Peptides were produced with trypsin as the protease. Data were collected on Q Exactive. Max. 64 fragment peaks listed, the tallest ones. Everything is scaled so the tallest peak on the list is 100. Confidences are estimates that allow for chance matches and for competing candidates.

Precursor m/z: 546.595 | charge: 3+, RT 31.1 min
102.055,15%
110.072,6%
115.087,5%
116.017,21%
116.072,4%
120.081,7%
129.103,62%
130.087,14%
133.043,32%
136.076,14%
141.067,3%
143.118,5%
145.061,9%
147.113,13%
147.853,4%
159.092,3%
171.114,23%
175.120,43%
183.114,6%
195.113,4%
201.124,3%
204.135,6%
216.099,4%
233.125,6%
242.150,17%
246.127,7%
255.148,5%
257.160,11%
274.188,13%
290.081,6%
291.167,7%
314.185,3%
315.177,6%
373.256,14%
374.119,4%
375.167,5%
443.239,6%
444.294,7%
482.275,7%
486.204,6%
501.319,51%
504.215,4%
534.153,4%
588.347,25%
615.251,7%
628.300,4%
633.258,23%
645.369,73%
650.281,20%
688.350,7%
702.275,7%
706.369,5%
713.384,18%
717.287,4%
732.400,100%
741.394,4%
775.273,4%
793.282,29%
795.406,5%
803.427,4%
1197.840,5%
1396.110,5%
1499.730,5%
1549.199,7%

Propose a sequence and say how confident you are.
KMDEEC[Carbamidomethyl]ISGSGAVVR (99%)

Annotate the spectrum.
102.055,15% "imm. E"
110.072,6% "?"
115.087,5% "?"
116.017,21% "?"
116.072,4% "?"
120.081,7% "?"
129.103,62% "?"
130.087,14% "?"
133.043,32% "imm. C(cam)"
136.076,14% "?"
141.067,3% "?"
143.118,5% "internal AV-CO"
145.061,9% "internal SG"
147.113,13% "?"
147.853,4% "?"
159.092,3% "?"
171.114,23% "internal AV"
175.120,43% "y1"
183.114,6% "internal IS-H2O"
195.113,4% "?"
201.124,3% "internal IS"
204.135,6% "?"
216.099,4% "internal SGA"
233.125,6% "?"
242.150,17% "?"
246.127,7% "?"
255.148,5% "?"
257.160,11% "y2-NH3"
274.188,13% "y2"
290.081,6% "internal EC[Carbamidomethyl]"
291.167,7% "?"
314.185,3% "y7-H2O^2"
315.177,6% "?"
373.256,14% "y3"
374.119,4% "internal DEE"
375.167,5% "b3"
443.239,6% "?"
444.294,7% "y4"
482.275,7% "?"
486.204,6% "b4-H2O"
501.319,51% "y5"
504.215,4% "b4"
534.153,4% "internal DEEC[Carbamidomethyl]"
588.347,25% "y6"
615.251,7% "b5-H2O"
628.300,4% "?"
633.258,23% "b5"
645.369,73% "y7"
650.281,20% "?"
688.350,7% "?"
702.275,7% "?"
706.369,5% "?"
713.384,18% "?"
717.287,4% "?"
732.400,100% "y8"
741.394,4% "?"
775.273,4% "b6-H2O"
793.282,29% "b6"
795.406,5% "?"
803.427,4% "?"
1197.840,5% "?"
1396.110,5% "?"
1499.730,5% "?"
1549.199,7% "?"

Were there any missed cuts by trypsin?
Yes: after K1 (1 in all).

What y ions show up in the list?
y1, y2, y3, y4, y5, y6, y7 and y8.

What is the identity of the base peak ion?
m/z 732.400 is y8: the last 8 residues (SGSGAVVR), charge 1+.

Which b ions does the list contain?
b3, b4, b5 and b6.